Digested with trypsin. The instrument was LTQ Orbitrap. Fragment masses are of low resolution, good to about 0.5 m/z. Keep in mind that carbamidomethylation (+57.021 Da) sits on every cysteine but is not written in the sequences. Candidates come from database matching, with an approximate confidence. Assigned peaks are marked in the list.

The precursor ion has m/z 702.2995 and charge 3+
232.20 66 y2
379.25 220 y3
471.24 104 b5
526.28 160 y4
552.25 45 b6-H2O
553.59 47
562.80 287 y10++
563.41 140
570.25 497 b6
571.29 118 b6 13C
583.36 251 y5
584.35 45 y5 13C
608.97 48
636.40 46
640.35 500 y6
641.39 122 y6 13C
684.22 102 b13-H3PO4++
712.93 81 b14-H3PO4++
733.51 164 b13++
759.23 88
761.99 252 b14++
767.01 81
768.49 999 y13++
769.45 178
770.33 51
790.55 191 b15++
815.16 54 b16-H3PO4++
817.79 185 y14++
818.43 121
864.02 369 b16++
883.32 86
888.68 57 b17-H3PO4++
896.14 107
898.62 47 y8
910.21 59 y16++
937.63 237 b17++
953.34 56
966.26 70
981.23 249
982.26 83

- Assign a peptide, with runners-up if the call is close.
  * SQAAIVS[+79.9663]DEPEEEGGFFGR (99%)

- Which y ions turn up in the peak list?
  y2, y3, y4, y5, y6, y8, y10, y13, y14 and y16.

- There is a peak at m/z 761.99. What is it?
  The peak at m/z 761.99 belongs to b14++, i.e. the first 14 residues (SQAAIVSDEPEEEG), charge 2+.